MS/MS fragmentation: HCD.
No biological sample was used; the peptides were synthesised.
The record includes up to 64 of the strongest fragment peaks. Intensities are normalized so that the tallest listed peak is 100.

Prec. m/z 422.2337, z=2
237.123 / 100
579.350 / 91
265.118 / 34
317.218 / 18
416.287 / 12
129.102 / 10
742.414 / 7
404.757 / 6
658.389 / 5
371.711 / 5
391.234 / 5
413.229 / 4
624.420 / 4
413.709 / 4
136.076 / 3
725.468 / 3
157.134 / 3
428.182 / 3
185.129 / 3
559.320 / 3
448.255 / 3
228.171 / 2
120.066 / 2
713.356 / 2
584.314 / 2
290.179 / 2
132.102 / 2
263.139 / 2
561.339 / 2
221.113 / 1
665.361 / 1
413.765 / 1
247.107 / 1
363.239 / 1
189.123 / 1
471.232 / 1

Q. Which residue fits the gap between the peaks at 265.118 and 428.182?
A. The match is tyrosine (Y): gap 163.064, residue mass 163.063.

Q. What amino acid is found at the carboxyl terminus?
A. Leucine or isoleucine, L/I.

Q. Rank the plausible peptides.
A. TYYVKGI (high, 99%)

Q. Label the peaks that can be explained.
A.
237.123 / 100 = a2+
579.350 / 91 = y5+
265.118 / 34 = b2+
317.218 / 18 = y3+
416.287 / 12 = y4+
129.102 / 10 = n/a
742.414 / 7 = y6+
404.757 / 6 = n/a
658.389 / 5 = n/a
371.711 / 5 = y6++
391.234 / 5 = int. YVK
413.229 / 4 = p-H2O++
624.420 / 4 = n/a
413.709 / 4 = n/a
136.076 / 3 = Y immonium
725.468 / 3 = n/a
157.134 / 3 = n/a
428.182 / 3 = b3+
185.129 / 3 = n/a
559.320 / 3 = n/a
448.255 / 3 = int. YVKG
228.171 / 2 = int. VK
120.066 / 2 = n/a
713.356 / 2 = n/a
584.314 / 2 = n/a
290.179 / 2 = y5++
132.102 / 2 = y1+
263.139 / 2 = int. YV
561.339 / 2 = n/a
221.113 / 1 = n/a
665.361 / 1 = n/a
413.765 / 1 = n/a
247.107 / 1 = b2-H2O+
363.239 / 1 = n/a
189.123 / 1 = y2+
471.232 / 1 = n/a

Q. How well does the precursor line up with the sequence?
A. The calculated m/z comes out at 422.2342, for an error of -1.1 ppm.

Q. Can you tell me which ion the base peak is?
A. Peak at m/z 237.123, assigned a2+: the first 2 residues (TY), charge 1+, minus CO.